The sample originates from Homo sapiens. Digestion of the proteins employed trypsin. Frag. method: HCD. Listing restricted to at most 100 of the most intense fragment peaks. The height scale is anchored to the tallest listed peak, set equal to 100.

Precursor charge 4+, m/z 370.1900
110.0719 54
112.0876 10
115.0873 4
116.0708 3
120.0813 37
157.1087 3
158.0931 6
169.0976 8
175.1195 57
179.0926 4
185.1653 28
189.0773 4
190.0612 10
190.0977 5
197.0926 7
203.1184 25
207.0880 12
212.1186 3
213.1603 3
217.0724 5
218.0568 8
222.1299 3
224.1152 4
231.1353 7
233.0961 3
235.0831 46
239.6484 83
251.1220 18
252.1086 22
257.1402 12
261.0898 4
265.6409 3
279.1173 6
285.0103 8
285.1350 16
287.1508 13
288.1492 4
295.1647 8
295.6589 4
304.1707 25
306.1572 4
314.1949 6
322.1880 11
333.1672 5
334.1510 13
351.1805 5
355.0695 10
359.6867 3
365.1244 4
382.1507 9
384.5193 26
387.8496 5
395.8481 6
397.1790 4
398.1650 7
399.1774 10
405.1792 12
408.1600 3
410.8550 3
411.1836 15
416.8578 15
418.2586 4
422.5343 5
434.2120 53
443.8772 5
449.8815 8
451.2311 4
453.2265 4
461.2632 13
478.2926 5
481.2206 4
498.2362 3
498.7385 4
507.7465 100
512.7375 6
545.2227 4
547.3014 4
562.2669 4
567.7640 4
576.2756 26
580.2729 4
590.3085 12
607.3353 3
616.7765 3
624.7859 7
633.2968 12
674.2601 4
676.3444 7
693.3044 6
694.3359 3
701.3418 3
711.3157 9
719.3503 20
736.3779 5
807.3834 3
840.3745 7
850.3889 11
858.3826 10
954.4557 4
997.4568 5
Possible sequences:
  LVNHFMEEFRR: 99%
PTMs: none; Calculated mass: 1476.7296 Da; Bonds covered: 8 of 10
Peaks accounted for:
175.1195	y1
478.2926	y3
239.6484	y3(2+)
607.3353	y4
304.1707	y4(2+)
203.1184	y4(3+)
736.3779	y5
434.2120	y6(2+)
507.7465	y7(2+)
576.2756	y8(2+)
384.5193	y8(3+)
633.2968	y9(2+)
422.5343	y9(3+)
213.1603	b2
157.1087	y1-H2O
158.0931	y1-NH3
314.1949	y2-NH3
461.2632	y3-NH3
231.1353	y3-NH3(2+)
590.3085	y4-NH3
295.1647	y4-H2O(2+)
295.6589	y4-NH3(2+)
719.3503	y5-NH3
359.6867	y5-H2O(2+)
850.3889	y6-NH3
997.4568	y7-NH3
498.7385	y7-H2O(2+)
567.7640	y8-NH3(2+)
624.7859	y9-NH3(2+)
185.1653	a2
224.1152	int. NH-CO
233.0961	int. ME-CO
251.1220	int. FM-CO
252.1086	int. NH
257.1402	int. HF-CO
261.0898	int. ME
279.1173	int. FM
285.1350	int. HF
351.1805	int. VNH
399.1774	int. NHF
408.1600	int. FME
545.2227	int. HFME
562.2669	int. EEFR
110.0719	H immonium
112.0876	R-NH3 immonium
120.0813	F immonium